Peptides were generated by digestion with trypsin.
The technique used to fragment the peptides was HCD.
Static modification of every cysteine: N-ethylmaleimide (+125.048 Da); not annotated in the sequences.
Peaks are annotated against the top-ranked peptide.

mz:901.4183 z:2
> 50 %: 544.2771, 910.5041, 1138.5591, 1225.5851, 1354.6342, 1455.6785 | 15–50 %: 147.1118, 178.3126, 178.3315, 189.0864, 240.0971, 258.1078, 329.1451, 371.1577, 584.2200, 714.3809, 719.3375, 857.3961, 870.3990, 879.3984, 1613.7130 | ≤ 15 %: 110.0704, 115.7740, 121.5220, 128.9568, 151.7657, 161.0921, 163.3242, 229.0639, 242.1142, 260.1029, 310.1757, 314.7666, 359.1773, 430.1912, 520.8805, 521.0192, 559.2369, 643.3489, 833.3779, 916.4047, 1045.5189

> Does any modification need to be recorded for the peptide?
No.

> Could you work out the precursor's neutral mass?
1800.822 Da, which is the difference m/z − 1.00728 multiplied by 2.

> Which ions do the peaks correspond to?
{"y1": 147.11, "a2": 161.09, "b2": 189.09, "b3-H2O": 258.11, "y2": 310.18, "b4-H2O": 329.15, "b5-H2O": 430.19, "y4": 544.28, "b6-H2O": 559.24, "y5": 643.35, "y6": 714.38, "y12-H2O^2": 719.34, "y8": 910.50, "y9": 1138.56, "y10": 1225.59, "y11": 1354.63, "y12": 1455.68}

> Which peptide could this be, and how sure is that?
STSATESCPVAVSFYK [confident]

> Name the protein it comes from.
BY PROTMAP: gi|472581057|gb|EMS18812.1| ubiquitin-protein ligase Sel1/Ubx2 [Rhodosporidium toruloides NP11] gi|647403173|emb|CDR49331.1| RHTO0S25e01464g1_1 [Rhodosporidium toruloides] (FGENESH: predicted gene_9.370, A0A0K3CJR6, Rhodotorula toruloides), residues 662 to 677; number of other genes with the same peptide: 2.

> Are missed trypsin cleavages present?
Missed cleavages: none.

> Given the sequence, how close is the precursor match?
Computed m/z 901.4193, giving -1.1 ppm error.